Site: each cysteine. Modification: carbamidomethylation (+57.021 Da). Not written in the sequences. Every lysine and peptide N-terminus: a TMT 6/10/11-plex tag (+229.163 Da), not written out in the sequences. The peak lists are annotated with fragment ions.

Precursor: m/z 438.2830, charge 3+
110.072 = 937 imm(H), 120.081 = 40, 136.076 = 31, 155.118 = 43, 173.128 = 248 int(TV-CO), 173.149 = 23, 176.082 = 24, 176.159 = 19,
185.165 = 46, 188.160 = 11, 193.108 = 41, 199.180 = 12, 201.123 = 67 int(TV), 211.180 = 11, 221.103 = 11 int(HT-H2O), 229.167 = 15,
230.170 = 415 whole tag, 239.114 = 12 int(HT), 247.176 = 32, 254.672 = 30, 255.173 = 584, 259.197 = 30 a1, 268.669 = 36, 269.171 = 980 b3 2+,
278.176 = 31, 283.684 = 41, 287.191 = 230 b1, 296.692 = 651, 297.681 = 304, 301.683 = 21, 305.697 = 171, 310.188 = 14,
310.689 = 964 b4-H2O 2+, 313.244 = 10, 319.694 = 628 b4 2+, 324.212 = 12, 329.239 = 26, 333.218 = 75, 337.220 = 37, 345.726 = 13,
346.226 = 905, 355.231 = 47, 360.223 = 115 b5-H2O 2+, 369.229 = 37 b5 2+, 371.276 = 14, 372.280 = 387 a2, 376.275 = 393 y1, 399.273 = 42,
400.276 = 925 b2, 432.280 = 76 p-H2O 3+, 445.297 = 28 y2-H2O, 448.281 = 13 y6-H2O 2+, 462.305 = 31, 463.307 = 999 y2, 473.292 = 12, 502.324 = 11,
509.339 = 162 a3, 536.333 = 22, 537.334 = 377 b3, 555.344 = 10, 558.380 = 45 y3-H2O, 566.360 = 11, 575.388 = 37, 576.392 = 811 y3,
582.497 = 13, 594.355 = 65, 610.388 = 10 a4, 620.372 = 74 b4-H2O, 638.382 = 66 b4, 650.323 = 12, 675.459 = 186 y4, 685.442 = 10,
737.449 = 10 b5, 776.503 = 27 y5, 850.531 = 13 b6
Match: GLHTVLSK
Confidence: very strong
Alternatives: n/a
Molecular formula: C54[13C]8H107N13[15N]2O15; Monoisotopic mass: 1311.8280 Da; Backbone bonds with an ion: 7 of 7; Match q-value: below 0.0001; From protein: Mid1-interacting protein 1 (Mid1ip1, Q9CQ20); Location: 152-159

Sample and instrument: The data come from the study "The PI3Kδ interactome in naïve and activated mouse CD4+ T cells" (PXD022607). Taxon: Mus musculus. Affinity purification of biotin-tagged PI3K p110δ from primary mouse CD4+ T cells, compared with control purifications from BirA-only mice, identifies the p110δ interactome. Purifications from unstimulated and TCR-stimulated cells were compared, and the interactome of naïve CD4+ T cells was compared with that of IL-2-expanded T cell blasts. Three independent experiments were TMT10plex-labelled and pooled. Experimental condition: material: CD4+ T cell blasts; extract: streptavidin affinity purification; mixed: p110δ-AviTag vs control pull-down, unstimulated vs TCR-stimulated. Protein cleavage by trypsin. Acquired on Q Exactive Plus with HCD.